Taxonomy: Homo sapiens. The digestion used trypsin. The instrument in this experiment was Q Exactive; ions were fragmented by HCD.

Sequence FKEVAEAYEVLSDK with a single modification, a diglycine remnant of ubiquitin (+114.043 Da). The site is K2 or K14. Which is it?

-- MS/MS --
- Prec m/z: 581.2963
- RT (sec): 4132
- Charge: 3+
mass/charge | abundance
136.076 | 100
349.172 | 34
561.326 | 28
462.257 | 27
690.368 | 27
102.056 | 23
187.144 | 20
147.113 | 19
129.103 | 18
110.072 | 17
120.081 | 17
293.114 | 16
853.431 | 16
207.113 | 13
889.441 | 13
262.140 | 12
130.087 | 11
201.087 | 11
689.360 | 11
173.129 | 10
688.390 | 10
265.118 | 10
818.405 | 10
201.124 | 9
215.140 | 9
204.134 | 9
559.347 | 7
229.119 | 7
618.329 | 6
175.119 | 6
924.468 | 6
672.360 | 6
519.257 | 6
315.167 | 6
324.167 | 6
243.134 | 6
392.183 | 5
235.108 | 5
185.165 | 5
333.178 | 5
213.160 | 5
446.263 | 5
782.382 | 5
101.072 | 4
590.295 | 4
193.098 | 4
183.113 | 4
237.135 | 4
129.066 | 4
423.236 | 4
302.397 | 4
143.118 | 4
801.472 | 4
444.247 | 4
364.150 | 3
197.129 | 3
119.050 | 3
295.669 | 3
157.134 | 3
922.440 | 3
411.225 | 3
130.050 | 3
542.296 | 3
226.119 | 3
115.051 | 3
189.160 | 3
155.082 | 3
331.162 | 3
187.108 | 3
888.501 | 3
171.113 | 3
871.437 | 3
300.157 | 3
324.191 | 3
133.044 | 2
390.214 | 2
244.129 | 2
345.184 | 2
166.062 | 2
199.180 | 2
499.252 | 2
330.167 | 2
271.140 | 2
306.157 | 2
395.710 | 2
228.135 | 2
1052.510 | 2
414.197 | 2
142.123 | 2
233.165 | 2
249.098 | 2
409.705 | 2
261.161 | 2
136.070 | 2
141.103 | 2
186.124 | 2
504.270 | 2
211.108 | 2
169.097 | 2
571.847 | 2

Localized to K2: FK[GG]EVAEAYEVLSDK. The ion evidence from y3 at 349.172, y4 at 462.257 and y5 at 561.326 matches a modified K2 and not a modification on K14.

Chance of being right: 0.99
Marked peaks:
| m/z | ion |
|---|---|
| 102.06 | imm. E |
| 120.08 | imm. F |
| 129.10 | y1-H2O |
| 130.09 | y1-NH3 |
| 136.08 | imm. Y |
| 143.12 | internal VA-CO |
| 147.11 | y1 |
| 171.11 | internal VA |
| 173.13 | internal LS-CO |
| 183.11 | internal LS-H2O |
| 185.17 | internal VL-CO |
| 201.09 | internal AE |
| 201.12 | internal LS |
| 207.11 | internal AY-CO |
| 211.11 | internal EV-H2O |
| 213.16 | internal VL |
| 229.12 | internal EV |
| 235.11 | internal AY |
| 244.13 | y2-H2O |
| 262.14 | y2 |
| 265.12 | internal YE-CO |
| 293.11 | internal YE |
| 300.16 | internal EVA |
| 331.16 | y3-H2O |
| 345.18 | b5++ |
| 349.17 | y3 |
| 364.15 | internal EAY |
| 390.21 | b2 |
| 392.18 | internal YEV |
| 409.71 | b6++ |
| 444.25 | y4-H2O |
| 462.26 | y4 |
| 519.26 | b3 |
| 542.30 | internal K[GG]EVA |
| 561.33 | y5 |
| 618.33 | b4 |
| 672.36 | y6-H2O |
| 689.36 | b5 |
| 690.37 | y6 |
| 818.41 | b6 |
| 853.43 | y7 |
| 871.44 | b7-H2O |
| 889.44 | b7 |
| 924.47 | y8 |
| 1052.51 | b8 |